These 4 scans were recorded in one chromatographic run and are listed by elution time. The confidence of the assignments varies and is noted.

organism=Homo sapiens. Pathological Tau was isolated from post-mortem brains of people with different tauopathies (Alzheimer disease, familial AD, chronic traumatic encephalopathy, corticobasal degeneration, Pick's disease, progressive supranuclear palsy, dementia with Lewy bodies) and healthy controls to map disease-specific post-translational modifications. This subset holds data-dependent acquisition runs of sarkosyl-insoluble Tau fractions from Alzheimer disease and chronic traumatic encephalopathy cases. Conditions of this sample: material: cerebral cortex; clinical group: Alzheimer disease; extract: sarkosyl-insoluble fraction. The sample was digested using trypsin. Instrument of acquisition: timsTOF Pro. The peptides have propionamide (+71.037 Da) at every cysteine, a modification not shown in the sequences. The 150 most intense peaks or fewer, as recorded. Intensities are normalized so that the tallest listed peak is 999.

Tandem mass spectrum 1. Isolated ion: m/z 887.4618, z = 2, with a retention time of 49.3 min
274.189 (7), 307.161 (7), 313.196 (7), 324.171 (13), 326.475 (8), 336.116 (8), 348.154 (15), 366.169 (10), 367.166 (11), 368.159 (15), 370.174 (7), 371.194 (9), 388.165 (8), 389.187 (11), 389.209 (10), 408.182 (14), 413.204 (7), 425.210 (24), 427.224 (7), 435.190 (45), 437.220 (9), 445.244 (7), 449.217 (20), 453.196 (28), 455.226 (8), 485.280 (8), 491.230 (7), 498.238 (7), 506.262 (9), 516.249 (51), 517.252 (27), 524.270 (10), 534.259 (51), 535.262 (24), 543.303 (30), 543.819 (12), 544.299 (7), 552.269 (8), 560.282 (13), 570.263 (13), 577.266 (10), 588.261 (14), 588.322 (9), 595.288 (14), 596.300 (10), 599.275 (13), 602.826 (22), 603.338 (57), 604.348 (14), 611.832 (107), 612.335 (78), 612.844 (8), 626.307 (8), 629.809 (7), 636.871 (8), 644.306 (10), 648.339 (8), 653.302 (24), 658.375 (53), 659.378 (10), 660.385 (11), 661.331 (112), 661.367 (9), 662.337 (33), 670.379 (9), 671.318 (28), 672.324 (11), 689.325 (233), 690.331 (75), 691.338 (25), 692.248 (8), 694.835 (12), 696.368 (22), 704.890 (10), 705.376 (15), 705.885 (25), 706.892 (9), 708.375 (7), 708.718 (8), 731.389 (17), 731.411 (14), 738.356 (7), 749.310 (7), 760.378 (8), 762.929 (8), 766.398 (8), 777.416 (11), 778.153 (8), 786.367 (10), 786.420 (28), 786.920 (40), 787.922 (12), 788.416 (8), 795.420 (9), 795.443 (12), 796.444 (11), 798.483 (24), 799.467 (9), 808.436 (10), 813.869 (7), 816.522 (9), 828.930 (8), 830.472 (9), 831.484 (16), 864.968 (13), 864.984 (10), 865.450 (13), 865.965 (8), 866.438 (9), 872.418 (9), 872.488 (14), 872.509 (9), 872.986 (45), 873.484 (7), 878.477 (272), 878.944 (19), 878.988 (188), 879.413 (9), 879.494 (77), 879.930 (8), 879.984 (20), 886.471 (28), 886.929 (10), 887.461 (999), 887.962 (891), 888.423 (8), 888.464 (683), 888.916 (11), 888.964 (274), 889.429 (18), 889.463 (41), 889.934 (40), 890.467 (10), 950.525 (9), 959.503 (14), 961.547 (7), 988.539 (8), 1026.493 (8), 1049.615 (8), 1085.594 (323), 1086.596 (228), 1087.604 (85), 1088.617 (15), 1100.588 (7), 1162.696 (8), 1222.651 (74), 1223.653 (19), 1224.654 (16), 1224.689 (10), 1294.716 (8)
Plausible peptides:
#1 TTYSVHPGTVQSELVR (99%)
Error: +1.9 ppm
Stretches of unproven order: G8-T9, E13-L14, V15-R16
Interpreted peaks: {"274.189": "y2+", "603.338": "y5+", "731.411": "y6+", "830.472": "y7+", "988.539": "y9+", "1085.594": "y10+", "543.303": "y10++", "1222.651": "y11+", "611.832": "y11++", "661.367": "y12++", "704.890": "y13++", "786.420": "y14++", "366.169": "b3+", "453.196": "b4+", "552.269": "b5+", "689.325": "b6+", "786.367": "b7+", "629.809": "b12++", "602.826": "y11-H2O++", "696.368": "y13-NH3++", "777.416": "y14-H2O++", "348.154": "b3-H2O+", "435.190": "b4-H2O+", "534.259": "b5-H2O+", "671.318": "b6-H2O+", "413.204": "b8-H2O++", "524.270": "a5+", "661.331": "a6+", "878.944": "precursor-NH3++", "887.461": "precursor++", "535.262": "b5-H2O+ isotope", "612.335": "y11++ isotope", "662.337": "a6+ isotope", "672.324": "b6-H2O+ isotope", "690.331": "b6+ isotope", "691.338": "b6+ 2nd isotope", "786.920": "y14++ isotope", "887.962": "precursor++ isotope", "888.464": "precursor++ 2nd isotope", "888.964": "precursor++ 3rd isotope", "1086.596": "y10+ isotope", "1087.604": "y10+ 2nd isotope", "1223.653": "y11+ isotope", "1224.654": "y11+ 2nd isotope"}

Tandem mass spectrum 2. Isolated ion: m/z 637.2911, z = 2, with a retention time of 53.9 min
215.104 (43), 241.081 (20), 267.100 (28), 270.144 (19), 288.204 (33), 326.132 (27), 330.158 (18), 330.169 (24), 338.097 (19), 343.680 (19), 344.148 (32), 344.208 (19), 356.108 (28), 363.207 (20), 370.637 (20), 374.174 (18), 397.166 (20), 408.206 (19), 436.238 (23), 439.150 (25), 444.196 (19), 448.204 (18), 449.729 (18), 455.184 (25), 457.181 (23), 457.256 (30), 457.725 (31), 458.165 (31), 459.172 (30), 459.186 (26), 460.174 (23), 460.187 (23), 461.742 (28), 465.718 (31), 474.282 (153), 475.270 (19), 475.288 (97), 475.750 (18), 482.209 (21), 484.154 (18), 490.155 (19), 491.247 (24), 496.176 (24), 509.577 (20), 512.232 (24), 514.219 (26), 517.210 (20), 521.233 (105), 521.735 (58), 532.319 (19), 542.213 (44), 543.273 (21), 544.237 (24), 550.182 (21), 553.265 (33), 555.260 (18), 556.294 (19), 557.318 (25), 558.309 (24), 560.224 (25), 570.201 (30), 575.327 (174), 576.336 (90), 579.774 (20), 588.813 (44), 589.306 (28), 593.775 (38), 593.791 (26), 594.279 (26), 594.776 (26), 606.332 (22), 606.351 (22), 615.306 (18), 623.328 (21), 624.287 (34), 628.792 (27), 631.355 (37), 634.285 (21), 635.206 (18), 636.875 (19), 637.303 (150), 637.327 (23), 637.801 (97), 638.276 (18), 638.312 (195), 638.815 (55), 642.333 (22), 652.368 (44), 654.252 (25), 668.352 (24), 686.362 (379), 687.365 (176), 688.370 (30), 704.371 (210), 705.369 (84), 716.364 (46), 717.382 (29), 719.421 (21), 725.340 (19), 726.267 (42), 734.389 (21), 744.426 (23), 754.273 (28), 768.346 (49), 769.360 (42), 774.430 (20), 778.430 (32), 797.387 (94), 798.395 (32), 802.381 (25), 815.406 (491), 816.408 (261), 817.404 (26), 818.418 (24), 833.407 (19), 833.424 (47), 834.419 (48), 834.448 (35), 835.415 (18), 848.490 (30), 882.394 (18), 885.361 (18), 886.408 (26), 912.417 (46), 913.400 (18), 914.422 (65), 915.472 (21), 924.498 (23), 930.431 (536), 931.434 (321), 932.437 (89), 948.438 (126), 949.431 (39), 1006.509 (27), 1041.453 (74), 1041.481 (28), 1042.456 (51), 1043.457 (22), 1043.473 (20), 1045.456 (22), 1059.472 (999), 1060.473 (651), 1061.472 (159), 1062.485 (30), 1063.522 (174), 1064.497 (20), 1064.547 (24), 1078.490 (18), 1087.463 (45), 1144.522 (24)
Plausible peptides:
#1 DVEDEE(-h2o)TWIR (75%)
#2 DVEDE(-h2o)ETWIR (10%)
Interpreted peaks, taking the likeliest candidate: {"288.204": "y2+", "474.282": "y3+", "575.327": "y4+", "686.362": "y5+", "343.680": "y5++", "815.406": "y6+", "408.206": "y6++", "930.431": "y7+", "465.718": "y7++", "1059.472": "y8+", "579.774": "y9++", "215.104": "b2+", "344.148": "b3+", "457.256": "y3-NH3+", "557.318": "y4-H2O+", "558.309": "y4-NH3+", "668.352": "y5-H2O+", "797.387": "y6-H2O+", "912.417": "y7-H2O+", "913.400": "y7-NH3+", "1041.453": "y8-H2O+", "521.233": "y8-H2O++", "326.132": "b3-H2O+", "570.201": "b5-H2O+", "241.081": "int EE(-h2o)", "338.097": "int DEE(-h2o)-H2O", "356.108": "int DEE(-h2o)", "475.288": "y3+ isotope", "521.735": "y8-H2O++ isotope", "687.365": "y5+ isotope", "688.370": "y5+ 2nd isotope", "798.395": "y6-H2O+ isotope", "816.408": "y6+ isotope", "817.404": "y6+ 2nd isotope", "931.434": "y7+ isotope", "932.437": "y7+ 2nd isotope", "1042.456": "y8-H2O+ isotope", "1043.457": "y8-H2O+ 2nd isotope", "1060.473": "y8+ isotope", "1061.472": "y8+ 2nd isotope"}

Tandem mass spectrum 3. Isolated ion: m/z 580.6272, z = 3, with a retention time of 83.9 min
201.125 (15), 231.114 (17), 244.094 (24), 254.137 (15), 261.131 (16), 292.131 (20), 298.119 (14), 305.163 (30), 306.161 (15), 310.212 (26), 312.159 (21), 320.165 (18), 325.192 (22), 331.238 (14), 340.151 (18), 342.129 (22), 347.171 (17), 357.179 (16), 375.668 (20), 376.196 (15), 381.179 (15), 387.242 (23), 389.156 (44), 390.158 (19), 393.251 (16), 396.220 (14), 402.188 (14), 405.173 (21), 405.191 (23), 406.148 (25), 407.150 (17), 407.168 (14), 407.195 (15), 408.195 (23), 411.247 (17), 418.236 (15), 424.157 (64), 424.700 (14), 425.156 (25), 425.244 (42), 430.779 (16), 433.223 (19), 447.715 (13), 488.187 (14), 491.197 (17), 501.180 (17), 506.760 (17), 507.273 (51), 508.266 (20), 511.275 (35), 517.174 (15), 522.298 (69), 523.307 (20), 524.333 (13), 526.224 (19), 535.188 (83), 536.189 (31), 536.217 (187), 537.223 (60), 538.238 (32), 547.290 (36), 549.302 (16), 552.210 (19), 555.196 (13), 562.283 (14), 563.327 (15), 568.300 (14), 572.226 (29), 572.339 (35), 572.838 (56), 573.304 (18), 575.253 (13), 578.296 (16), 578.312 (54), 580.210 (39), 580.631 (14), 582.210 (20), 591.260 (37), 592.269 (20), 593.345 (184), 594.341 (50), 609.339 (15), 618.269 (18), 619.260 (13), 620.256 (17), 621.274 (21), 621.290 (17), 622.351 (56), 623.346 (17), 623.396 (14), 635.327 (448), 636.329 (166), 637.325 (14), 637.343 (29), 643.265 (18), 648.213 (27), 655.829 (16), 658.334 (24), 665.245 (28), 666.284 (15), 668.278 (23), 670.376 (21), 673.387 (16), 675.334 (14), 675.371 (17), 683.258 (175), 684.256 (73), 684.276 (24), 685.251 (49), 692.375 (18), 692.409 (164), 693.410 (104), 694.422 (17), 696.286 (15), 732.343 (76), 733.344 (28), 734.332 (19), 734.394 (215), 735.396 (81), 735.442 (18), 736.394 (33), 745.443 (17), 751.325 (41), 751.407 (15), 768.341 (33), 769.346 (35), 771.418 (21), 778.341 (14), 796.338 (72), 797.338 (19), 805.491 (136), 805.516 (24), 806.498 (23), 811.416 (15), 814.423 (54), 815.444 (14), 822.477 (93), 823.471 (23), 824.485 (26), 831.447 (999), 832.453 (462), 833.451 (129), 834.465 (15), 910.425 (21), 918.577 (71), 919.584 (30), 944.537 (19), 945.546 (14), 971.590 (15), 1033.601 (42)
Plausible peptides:
#1 MQEFM(ox)ILPVGAANFR (90%)
#2 M(ox)QEFMILPVGAANFR (10%)
Error: +3.6 ppm
Stretches of unproven order: M1-E3, A12-R15
Interpreted peaks, taking the likeliest candidate: {"507.273": "y4+", "254.137": "y4++", "578.312": "y5+", "635.327": "y6+", "734.394": "y7+", "831.447": "y8+", "944.537": "y9+", "389.156": "b3+", "536.217": "b4+", "683.258": "b5+", "796.338": "b6+", "305.163": "y2-NH3+", "814.423": "y8-NH3+", "619.260": "b5-CH4SO+", "665.245": "b5-H2O+", "732.343": "b6-CH4SO+", "778.341": "b6-H2O+", "768.341": "a6+", "580.631": "precursor+++", "310.212": "int LPV", "406.148": "int EFM(ox)-H2O", "408.195": "int FM(ox)I", "424.157": "int EFM(ox)", "390.158": "b3+ isotope", "425.156": "int EFM(ox) isotope", "537.223": "b4+ isotope", "636.329": "y6+ isotope", "684.256": "b5+ isotope", "733.344": "b6-CH4SO+ isotope", "735.396": "y7+ isotope", "736.394": "y7+ 2nd isotope", "797.338": "b6+ isotope", "832.453": "y8+ isotope", "833.451": "y8+ 2nd isotope", "945.546": "y9+ isotope"}

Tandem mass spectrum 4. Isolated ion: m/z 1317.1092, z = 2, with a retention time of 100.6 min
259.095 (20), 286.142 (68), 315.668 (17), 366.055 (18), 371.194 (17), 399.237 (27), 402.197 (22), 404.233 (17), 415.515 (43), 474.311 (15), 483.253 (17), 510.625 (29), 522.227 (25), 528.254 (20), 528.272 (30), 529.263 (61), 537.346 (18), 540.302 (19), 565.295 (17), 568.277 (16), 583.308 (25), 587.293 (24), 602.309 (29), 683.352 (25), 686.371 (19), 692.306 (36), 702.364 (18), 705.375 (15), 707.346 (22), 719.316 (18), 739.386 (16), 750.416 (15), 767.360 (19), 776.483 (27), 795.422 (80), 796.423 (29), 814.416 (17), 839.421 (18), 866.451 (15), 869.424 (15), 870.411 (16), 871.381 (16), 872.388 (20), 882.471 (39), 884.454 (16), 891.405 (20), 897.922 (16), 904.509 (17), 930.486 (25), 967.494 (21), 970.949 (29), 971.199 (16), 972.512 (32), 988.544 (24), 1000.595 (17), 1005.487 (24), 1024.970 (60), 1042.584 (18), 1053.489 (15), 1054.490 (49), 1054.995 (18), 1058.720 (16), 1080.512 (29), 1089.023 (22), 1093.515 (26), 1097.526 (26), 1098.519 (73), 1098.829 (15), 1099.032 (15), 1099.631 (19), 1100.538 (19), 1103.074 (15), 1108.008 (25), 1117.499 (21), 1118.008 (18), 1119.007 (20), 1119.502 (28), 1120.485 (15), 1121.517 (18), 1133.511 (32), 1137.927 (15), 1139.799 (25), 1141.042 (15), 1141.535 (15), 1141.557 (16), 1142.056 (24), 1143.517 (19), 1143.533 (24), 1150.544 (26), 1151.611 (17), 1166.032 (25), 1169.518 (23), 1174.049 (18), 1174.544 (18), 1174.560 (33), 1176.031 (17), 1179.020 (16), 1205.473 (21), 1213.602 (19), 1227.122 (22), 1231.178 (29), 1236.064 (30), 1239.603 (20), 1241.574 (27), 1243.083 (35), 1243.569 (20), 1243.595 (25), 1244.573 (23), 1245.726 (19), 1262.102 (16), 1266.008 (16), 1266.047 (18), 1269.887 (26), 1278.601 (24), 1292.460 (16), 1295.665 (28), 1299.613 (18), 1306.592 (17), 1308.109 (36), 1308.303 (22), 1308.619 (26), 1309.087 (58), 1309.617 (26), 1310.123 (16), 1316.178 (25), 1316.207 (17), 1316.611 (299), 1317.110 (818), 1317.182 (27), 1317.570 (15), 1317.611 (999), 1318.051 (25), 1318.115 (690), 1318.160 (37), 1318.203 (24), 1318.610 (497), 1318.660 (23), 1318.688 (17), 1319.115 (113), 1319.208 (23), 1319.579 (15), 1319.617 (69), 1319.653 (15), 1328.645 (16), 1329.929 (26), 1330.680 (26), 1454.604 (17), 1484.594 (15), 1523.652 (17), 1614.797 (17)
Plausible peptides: unassigned